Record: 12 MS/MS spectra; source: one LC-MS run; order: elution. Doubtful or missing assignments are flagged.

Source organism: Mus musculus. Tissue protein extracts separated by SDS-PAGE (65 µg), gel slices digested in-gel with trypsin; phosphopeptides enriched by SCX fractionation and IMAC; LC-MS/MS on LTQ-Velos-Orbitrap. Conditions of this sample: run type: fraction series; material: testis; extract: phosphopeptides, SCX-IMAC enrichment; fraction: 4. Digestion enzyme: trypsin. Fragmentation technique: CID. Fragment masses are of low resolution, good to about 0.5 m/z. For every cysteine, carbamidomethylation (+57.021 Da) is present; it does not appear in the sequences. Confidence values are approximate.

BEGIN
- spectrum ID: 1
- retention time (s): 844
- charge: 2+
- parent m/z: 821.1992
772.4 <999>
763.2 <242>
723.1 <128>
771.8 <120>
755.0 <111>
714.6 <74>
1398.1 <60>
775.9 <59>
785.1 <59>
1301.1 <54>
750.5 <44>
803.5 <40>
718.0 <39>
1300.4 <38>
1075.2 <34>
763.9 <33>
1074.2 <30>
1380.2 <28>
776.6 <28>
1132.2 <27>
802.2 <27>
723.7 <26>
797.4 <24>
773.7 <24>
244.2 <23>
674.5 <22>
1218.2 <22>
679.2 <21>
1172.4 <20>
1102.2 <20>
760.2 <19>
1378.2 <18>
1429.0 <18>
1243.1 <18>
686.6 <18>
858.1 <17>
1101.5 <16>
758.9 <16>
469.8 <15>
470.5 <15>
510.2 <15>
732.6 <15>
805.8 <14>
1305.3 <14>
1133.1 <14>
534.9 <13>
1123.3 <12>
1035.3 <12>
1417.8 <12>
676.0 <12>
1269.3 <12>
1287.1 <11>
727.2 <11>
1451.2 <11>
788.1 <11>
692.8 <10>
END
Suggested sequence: no reliable match

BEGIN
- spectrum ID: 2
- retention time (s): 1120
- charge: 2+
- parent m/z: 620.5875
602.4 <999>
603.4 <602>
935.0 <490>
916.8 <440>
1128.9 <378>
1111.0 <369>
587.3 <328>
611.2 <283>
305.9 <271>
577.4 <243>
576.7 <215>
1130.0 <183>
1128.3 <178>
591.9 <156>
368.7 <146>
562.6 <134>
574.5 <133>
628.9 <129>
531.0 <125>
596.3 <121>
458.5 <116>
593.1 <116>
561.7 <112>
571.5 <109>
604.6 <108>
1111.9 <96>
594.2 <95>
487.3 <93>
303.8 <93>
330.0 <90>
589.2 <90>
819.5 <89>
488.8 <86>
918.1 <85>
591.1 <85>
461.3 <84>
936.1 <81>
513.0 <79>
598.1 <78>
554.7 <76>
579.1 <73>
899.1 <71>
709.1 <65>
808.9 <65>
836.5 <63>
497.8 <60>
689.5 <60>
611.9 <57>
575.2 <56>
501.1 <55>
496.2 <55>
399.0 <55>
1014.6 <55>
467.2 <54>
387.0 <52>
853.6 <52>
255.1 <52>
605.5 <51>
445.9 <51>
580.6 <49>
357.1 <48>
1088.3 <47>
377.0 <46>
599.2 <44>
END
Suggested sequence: no confident match

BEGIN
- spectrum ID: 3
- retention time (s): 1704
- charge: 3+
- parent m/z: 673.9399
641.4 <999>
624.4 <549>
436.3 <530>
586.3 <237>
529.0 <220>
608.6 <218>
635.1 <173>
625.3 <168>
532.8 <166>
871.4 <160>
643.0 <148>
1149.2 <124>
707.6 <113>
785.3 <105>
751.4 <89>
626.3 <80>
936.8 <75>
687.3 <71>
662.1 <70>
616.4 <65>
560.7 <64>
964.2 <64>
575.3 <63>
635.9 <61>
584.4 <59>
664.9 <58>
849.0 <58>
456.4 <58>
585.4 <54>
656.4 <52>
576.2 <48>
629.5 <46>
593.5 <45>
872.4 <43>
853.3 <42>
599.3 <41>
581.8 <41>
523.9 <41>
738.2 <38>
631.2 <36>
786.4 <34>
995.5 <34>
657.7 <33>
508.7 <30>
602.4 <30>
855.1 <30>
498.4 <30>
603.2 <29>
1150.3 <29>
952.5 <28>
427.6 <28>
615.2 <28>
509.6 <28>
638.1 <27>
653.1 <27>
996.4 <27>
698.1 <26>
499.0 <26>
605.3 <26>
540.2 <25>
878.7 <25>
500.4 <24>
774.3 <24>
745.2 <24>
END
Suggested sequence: S[+79.9663]GSS[+79.9663]QELDGKPSASPQER
Posterior probability: 40%
Alternative assignments: SGS[+79.9663]S[+79.9663]QELDGKPSASPQER (30%); S[+79.9663]GS[+79.9663]SQELDGKPSASPQER (25%)
These differ only in where the modification sits.
Interpreted peaks for the leading candidate:
436.3 y8++
500.4 y9++
529.0 y10++ or y4
586.3 y11++
616.4 y5
638.1 b6-H3PO4
641.4 precursor-H3PO4+++
643.0 y12++
687.3 y6
707.6 y13++
751.4 b7-H3PO4
774.3 y7
871.4 y8
872.4 y8 isotope
964.2 b8
1149.2 b10
1150.3 b10 isotope

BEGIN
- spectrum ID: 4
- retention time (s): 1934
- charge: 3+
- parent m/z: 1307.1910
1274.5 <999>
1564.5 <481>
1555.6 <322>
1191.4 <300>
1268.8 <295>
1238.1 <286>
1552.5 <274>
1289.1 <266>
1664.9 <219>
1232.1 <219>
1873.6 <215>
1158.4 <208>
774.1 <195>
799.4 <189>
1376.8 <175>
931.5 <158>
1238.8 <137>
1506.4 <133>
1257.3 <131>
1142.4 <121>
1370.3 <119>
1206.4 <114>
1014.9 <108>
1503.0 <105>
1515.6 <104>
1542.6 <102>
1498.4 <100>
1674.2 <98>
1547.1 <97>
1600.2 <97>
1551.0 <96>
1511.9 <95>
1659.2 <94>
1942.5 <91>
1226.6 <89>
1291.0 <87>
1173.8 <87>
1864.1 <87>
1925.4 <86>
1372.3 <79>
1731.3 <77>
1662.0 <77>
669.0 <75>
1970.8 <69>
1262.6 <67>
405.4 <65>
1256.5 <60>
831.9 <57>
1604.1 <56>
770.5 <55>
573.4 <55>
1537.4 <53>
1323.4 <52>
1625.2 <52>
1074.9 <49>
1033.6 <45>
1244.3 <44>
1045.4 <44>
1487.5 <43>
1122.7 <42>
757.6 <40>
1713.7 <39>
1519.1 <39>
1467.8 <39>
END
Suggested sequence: ASGSGSCNAPGS[+79.9663]PEGSSQLCSPRAS[+79.9663]PDASSNPEPAETR
Posterior probability: 50%
Alternative assignments: ASGSGSCNAPGSPEGSSQLCS[+79.9663]PRAS[+79.9663]PDASSNPEPAETR (10%); ASGSGSCNAPGS[+79.9663]PEGSS[+79.9663]QLCSPRASPDASSNPEPAETR (5%); ASGSGSCNAPGS[+79.9663]PEGSSQLCSPRASPDASS[+79.9663]NPEPAETR (5%)
These differ only in where the modification sits.
Interpreted peaks for the leading candidate:
573.4 y5
774.1 b9-H2O
799.4 y7
931.5 y17++
1158.4 y11
1206.4 y34+++
1226.6 b25-H3PO4++
1256.5 y12-NH3
1262.6 y23++
1274.5 precursor-H3PO4+++
1291.0 y24++
1370.3 y13
1372.3 b27-H2O++
1487.5 y27++
1511.9 b31-H3PO4++
1515.6 y29-H3PO4++
1537.4 y14
1551.0 y30-H3PO4++
1555.6 y29-H2O++
1564.5 y29++
1600.2 y30++
1625.2 b33-H3PO4++
1674.2 b33++
1864.1 b37-H2O++
1873.6 b20-H3PO4 or b37++

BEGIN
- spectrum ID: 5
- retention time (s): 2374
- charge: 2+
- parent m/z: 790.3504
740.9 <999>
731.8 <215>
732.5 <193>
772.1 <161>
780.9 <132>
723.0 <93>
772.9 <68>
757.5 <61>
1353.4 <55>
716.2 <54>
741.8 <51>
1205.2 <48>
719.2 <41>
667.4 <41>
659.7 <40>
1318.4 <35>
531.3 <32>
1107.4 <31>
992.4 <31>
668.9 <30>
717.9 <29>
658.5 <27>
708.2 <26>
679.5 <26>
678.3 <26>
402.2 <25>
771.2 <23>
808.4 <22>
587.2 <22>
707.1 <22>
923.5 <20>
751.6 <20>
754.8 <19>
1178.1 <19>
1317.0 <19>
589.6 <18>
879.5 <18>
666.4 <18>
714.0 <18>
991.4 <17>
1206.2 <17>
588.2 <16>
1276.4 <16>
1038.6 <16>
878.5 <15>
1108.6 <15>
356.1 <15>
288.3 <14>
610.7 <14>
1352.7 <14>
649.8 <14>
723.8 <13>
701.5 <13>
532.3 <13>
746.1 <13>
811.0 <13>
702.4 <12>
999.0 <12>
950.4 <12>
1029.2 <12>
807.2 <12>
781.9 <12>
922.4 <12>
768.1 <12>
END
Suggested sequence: M[+15.9949]AAEEM[+15.9949]QWPVPMK
Posterior probability: 25%
Alternative assignments: none close
Interpreted peaks:
757.5 y6
780.9 precursor-H2O++
992.4 b8-NH3

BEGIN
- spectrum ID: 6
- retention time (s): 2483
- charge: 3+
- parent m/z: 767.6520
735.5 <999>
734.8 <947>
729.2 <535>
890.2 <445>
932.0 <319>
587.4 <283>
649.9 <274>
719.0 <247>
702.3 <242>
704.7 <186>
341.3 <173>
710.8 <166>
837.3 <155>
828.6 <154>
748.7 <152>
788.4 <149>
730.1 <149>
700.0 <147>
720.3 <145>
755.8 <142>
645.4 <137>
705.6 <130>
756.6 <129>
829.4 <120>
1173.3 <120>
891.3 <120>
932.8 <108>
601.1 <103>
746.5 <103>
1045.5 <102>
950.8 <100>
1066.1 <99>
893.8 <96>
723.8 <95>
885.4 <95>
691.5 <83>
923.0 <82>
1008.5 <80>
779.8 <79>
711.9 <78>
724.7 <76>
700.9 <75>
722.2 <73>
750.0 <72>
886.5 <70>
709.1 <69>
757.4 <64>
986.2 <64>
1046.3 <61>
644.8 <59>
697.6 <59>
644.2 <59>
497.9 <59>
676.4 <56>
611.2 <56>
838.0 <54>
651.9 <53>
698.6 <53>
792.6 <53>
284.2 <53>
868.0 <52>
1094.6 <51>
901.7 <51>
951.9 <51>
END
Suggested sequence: LGDDNLCNTPRLS[+79.9663]PCS[+79.9663]PPK
Posterior probability: 85%
Alternative assignments: LGDDNLCNT[+79.9663]PRLS[+79.9663]PCSPPK (5%); LGDDNLCNT[+79.9663]PRLSPCS[+79.9663]PPK (5%)
These differ only in where the modification sits.
Modifications: phosphorylation on S13 and phosphorylation on S16; Precursor error: -1.1 ppm; Stretches of unproven order: N8-T9, P10-R11, L12-S16, P17-K19
Interpreted peaks for the leading candidate:
341.3 y3
601.1 y10-H3PO4++ or y9++
611.2 b6-NH3
649.9 y10++
676.4 b12-H2O++
691.5 y11-H2O++
734.8 precursor-H3PO4+++
757.4 y12++
788.4 b7
828.6 y13-H2O++
837.3 y13++
893.8 y14++
932.0 b16-H3PO4++
950.8 y15++
1008.5 y16++
1045.5 y8
1046.3 y8 isotope
1066.1 y17++
1094.6 y18++

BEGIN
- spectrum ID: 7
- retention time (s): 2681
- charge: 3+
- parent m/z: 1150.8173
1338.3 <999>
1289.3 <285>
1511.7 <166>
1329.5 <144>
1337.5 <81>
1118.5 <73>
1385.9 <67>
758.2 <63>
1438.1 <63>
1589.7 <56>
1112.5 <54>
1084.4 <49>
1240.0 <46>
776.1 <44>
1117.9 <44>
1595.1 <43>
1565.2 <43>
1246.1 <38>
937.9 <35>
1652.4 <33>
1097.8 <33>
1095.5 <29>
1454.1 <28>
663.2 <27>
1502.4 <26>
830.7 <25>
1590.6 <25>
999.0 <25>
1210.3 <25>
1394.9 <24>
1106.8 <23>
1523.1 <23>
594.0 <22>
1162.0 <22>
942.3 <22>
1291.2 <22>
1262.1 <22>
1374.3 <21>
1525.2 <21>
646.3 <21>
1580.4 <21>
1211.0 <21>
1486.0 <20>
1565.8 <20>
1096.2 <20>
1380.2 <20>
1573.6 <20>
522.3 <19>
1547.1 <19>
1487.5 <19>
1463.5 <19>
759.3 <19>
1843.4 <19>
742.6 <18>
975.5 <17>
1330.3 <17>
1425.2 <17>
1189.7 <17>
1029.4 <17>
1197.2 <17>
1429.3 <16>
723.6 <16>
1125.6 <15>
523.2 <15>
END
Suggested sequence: AAQSAFSIPSAGGGGGPYGSQDS[+79.9663]VHSS[+79.9663]PEDSVGAR
Posterior probability: 35%
Alternative assignments: AAQSAFSIPSAGGGGGPYGS[+79.9663]QDSVHSS[+79.9663]PEDSVGAR (15%); AAQSAFSIPSAGGGGGPYGSQDSVHS[+79.9663]S[+79.9663]PEDSVGAR (10%); AAQSAFSIPSAGGGGGPYGSQDS[+79.9663]VHS[+79.9663]SPEDSVGAR (5%)
These differ only in where the modification sits.
Interpreted peaks for the leading candidate:
646.3 b7-NH3
663.2 b7
758.2 b8-H2O
759.3 b8-H2O isotope
776.1 b8
937.9 y17++
942.3 b10-H2O
1084.4 y10
1096.2 y20++
1210.3 y24++
1246.1 y25++
1262.1 b27-H3PO4++
1289.3 y26++ or y27-H3PO4++
1329.5 y27-NH3++ or y27-H2O++
1338.3 y27++
1438.1 y29++
1511.7 y30++
1525.2 b31++
1589.7 b34-H3PO4++

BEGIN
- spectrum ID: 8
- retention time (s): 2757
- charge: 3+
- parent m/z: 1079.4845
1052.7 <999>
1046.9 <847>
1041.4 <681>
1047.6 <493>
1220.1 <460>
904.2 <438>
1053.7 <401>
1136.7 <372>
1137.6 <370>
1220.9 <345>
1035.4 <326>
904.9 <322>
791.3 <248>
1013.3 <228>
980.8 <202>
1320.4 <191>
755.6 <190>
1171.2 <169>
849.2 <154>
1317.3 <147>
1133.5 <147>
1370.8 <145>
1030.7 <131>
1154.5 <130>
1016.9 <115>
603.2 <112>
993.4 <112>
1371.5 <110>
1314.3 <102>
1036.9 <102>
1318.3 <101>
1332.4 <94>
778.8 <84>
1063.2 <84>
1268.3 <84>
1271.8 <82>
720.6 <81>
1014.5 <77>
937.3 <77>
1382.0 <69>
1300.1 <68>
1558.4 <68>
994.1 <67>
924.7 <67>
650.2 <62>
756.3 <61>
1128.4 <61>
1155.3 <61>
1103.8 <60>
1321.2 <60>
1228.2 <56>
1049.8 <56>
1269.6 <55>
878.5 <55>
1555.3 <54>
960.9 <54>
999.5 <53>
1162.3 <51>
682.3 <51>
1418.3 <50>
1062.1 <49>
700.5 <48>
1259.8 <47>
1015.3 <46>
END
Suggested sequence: TVS[+79.9663]ETSLS[+79.9663]PAPSLPEAAQRPEEPVPEAMR
Posterior probability: 50%
Alternative assignments: T[+79.9663]VSETSLS[+79.9663]PAPSLPEAAQRPEEPVPEAMR (30%); TVSET[+79.9663]SLS[+79.9663]PAPSLPEAAQRPEEPVPEAMR (5%)
These differ only in where the modification sits.
Interpreted peaks for the leading candidate:
603.2 y5
700.5 b7-H3PO4
791.3 y14++
904.2 y16++
937.3 a8
993.4 b19-H3PO4++
1035.4 b10-H3PO4
1041.4 b20-H3PO4++
1046.9 precursor-H3PO4+++
1052.7 y19++
1133.5 b10
1136.7 y21++
1154.5 y10
1155.3 y10 isotope
1220.1 y22++
1317.3 b25-H3PO4++ or b12
1320.4 y24++
1370.8 y25++
1382.0 b26-H3PO4++

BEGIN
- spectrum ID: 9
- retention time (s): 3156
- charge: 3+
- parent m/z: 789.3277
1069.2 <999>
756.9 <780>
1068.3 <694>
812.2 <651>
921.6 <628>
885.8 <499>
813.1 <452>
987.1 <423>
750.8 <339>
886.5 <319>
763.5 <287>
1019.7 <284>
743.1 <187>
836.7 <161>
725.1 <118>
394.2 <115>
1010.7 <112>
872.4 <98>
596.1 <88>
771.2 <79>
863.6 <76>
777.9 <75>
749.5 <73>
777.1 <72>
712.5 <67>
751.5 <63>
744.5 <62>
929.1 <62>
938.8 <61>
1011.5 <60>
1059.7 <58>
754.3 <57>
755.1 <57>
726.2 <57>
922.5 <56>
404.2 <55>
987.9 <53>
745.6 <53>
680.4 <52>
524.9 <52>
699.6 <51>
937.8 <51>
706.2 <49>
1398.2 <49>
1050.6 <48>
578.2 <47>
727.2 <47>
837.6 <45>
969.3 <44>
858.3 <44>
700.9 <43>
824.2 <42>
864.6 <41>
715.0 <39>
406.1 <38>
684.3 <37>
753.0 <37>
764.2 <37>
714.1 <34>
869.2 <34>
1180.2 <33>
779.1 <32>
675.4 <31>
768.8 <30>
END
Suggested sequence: TEYMAFPKPFES[+79.9663]SSS[+79.9663]LGAEK
Posterior probability: 75%
Alternative assignments: TEYMAFPKPFES[+79.9663]SS[+79.9663]SLGAEK (15%)
These differ only in where the modification sits.
Interpreted peaks for the leading candidate:
394.2 b3
404.2 y4
596.1 b5
684.3 y6
699.6 y12++
725.1 b6-H2O
726.2 b6-H2O isotope
743.1 b6
749.5 b13-H3PO4++
756.9 precursor-H3PO4+++
763.5 y13++ or y14-H3PO4++
771.2 y7
812.2 y14++
836.7 y15-H3PO4++
858.3 y8
872.4 y16-H3PO4++
885.8 y15++
921.6 y16++
937.8 y17-H3PO4++
987.1 y17++
1010.7 b17++
1019.7 y18-H3PO4++
1068.3 y18++

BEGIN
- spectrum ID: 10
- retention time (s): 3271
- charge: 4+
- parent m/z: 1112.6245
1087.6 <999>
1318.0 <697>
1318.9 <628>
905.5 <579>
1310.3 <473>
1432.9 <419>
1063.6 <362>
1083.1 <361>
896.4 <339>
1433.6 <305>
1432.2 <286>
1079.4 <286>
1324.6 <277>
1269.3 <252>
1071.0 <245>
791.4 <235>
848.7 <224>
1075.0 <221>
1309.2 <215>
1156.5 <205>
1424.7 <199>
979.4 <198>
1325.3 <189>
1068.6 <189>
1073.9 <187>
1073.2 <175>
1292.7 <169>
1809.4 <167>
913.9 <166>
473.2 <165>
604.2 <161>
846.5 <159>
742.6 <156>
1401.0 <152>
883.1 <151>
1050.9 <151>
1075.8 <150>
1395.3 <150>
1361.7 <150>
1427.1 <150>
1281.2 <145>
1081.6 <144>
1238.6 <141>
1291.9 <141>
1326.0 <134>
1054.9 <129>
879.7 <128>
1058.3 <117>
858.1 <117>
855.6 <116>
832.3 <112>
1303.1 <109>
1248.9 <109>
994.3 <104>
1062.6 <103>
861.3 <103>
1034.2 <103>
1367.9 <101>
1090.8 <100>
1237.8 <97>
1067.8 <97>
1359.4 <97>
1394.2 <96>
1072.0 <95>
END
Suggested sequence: unidentified

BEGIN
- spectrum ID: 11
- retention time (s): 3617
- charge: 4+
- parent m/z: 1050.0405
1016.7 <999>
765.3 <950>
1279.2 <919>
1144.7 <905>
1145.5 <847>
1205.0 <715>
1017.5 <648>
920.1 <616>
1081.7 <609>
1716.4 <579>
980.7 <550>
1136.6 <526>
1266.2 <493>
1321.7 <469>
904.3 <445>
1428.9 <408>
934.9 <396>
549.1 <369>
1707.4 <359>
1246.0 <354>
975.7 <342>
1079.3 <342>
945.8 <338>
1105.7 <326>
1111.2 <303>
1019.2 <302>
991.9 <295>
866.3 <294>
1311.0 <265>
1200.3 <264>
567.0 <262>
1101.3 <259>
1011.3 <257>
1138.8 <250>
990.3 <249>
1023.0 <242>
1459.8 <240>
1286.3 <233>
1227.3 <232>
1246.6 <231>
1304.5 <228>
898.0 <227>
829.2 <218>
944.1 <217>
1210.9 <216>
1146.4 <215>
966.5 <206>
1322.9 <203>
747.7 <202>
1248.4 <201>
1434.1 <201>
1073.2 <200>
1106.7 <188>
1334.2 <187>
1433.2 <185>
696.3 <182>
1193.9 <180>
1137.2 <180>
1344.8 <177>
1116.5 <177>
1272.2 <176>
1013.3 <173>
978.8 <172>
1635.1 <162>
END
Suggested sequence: unidentified

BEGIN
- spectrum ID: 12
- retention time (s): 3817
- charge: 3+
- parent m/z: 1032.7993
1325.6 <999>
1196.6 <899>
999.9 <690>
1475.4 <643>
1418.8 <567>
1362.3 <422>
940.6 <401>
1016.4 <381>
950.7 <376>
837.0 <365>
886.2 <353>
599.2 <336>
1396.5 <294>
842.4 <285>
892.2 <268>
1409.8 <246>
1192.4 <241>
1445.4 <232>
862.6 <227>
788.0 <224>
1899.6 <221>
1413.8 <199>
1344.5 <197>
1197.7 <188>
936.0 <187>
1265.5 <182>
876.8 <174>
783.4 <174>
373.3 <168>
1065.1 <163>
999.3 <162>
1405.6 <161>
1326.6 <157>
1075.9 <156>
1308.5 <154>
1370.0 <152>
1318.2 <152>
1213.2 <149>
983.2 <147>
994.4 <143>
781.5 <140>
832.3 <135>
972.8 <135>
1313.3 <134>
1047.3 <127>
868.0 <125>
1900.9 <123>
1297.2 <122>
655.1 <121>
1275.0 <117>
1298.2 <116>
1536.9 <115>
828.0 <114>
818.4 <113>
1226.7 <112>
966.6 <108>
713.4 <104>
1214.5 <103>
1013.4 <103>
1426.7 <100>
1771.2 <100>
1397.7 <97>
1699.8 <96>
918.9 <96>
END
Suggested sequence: no reliable match